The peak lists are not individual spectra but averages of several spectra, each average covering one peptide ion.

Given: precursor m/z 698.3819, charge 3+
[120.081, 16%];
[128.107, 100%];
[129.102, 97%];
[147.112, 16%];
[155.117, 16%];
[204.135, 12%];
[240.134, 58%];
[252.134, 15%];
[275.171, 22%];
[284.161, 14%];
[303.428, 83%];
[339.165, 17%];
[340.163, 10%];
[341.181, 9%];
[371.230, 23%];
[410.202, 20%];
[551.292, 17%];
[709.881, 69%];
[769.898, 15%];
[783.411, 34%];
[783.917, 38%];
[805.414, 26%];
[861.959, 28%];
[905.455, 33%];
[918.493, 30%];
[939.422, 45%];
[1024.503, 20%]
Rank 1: EKIIASVAEKFIC[Carbamidomethyl]IADASK, probability 90%
Calculated mass: 2092.1238 Da; Intensity explained: 37%; Source protein: Ribose-5-phosphate isomerase A (rpiA, P0A7Z0); Protein positions: 103-121; Organism: Escherichia coli; Residues whose order the peaks leave open: E1-K2, S6-K10, F11-S18
Fragment matches:
120.08,immonium F
129.10,y1-H2O+
147.11,y1+
240.13,b2-H2O+
371.23,b3+
769.90,y14++
805.41,y15++
861.96,y16++
918.49,y17++
1024.50,y9+

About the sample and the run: Organism(s): Escherichia coli. Spectra were acquired by HCD fragmentation.